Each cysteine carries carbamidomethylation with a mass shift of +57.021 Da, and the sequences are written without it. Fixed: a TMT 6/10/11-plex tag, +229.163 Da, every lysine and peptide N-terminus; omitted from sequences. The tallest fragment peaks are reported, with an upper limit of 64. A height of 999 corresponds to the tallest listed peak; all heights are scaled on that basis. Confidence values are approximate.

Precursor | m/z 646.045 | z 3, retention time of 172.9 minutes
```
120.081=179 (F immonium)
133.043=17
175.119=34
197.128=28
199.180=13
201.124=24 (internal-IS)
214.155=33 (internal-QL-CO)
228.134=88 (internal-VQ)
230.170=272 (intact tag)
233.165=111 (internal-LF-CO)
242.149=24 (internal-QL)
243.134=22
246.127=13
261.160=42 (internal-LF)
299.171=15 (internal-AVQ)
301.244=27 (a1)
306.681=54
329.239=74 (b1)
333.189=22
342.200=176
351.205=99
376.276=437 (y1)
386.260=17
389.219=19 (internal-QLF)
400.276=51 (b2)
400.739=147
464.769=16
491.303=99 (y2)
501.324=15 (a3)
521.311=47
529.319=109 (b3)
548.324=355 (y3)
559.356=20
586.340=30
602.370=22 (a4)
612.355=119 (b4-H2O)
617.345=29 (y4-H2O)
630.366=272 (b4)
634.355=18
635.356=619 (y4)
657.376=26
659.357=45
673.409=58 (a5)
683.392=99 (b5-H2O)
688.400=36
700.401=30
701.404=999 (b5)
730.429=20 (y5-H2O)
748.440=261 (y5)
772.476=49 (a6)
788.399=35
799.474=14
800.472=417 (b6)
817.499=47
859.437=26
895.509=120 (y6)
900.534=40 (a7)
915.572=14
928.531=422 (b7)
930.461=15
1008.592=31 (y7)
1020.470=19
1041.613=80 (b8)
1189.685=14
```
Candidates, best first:
* VAETAVQLFISGDK | 99%
Chemical formula: C82[13C]8H148N18[15N]2O26
Share of listed intensity explained: 84%

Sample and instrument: The material is from Homo sapiens. Sample conditions: material: lung tissue; clinical group: never-smoker lung adenocarcinoma without EGFR or ALK alteration; extract: tryptic peptides, high-pH reversed-phase fraction, global proteome; fraction: 13. For digestion, trypsin was used. The measurements used Q Exactive as the mass spectrometer and HCD for fragmentation.